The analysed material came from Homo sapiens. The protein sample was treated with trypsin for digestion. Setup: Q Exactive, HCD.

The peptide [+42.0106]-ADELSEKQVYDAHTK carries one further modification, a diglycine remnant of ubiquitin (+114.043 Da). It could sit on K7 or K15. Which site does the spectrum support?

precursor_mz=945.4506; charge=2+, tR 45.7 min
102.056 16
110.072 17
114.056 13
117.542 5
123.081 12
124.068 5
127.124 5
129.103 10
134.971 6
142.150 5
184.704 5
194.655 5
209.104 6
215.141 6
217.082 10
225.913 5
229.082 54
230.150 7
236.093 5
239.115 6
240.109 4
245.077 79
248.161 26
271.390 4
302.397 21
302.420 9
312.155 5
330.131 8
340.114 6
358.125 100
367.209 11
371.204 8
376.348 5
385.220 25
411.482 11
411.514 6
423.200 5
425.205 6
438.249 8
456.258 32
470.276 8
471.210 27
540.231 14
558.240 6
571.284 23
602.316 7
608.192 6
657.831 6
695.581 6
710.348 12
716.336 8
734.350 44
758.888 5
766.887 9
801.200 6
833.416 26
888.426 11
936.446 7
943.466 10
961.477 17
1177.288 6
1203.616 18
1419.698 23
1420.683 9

A modification at K7 accounts for y4 at 456.258, y6 at 734.350 and y7 at 833.416, whereas one at K15 does not. [+42.0106]-ADELSEK[+114.0429]QVYDAHTK, modified at K7.

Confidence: 0.99
Matched peaks: 102.056 [imm. E], 110.072 [imm. H], 114.056 [b1], 129.103 [y1-H2O], 209.104 [int. AH], 217.082 [int. SE], 229.082 [b2], 230.150 [y2-H2O], 239.115 [int. HT], 245.077 [int. DE], 248.161 [y2], 330.131 [a3], 340.114 [b3-H2O], 358.125 [b3], 367.209 [y3-H2O], 371.204 [int. K[+114.0429]Q], 385.220 [y3], 438.249 [y4-H2O], 456.258 [y4], 470.276 [int. K[+114.0429]QV], 471.210 [b4], 540.231 [b5-H2O], 558.240 [b5], 571.284 [y5], 602.316 [y9 2+], 657.831 [y10-H2O 2+], 710.348 [y11 2+], 716.336 [y6-H2O], 734.350 [y6], 766.887 [y12 2+], 833.416 [y7], 936.446 [parent-H2O 2+], 943.466 [y8-H2O], 961.477 [y8], 1203.616 [y9], 1419.698 [y11]